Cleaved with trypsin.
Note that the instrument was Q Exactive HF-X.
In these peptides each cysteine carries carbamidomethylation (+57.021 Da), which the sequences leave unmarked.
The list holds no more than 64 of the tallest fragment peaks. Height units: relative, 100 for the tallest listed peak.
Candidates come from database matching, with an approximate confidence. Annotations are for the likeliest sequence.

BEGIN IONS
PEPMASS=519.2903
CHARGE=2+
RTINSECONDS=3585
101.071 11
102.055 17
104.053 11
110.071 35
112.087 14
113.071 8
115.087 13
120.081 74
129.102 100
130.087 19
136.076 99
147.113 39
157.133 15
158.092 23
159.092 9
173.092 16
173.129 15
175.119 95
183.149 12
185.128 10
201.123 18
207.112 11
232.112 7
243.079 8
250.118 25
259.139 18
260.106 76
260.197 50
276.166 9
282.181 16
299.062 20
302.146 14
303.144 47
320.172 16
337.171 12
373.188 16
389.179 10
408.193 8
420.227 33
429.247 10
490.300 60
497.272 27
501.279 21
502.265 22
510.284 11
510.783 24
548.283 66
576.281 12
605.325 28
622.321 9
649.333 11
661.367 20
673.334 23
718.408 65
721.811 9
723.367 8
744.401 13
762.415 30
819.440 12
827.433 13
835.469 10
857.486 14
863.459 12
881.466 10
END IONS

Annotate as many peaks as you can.
175.12 y1 +R | 276.17 y2 +T | 490.30 y4 +LT | 605.33 y5 +D | 718.41 y6 +L | 320.17 b2 +YR | 548.28 b4 +LD | 661.37 b5 +L | 762.42 b6 +T | 863.46 b7 +T | 158.09 y1-NH3 | 259.14 y2-NH3 | 857.49 y7-NH3 | 429.25 y7-NH3²⁺ | 303.14 b2-NH3 | 744.40 b6-H2O | 835.47 a7 | 510.28 precursor-H2O²⁺ | 510.78 precursor-NH3²⁺ | 112.09 immonium R-NH3 | 136.08 immonium Y

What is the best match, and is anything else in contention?
YRLDLTTR (confidence 0.99)

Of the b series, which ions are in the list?
b2, b4, b5, b6 and b7.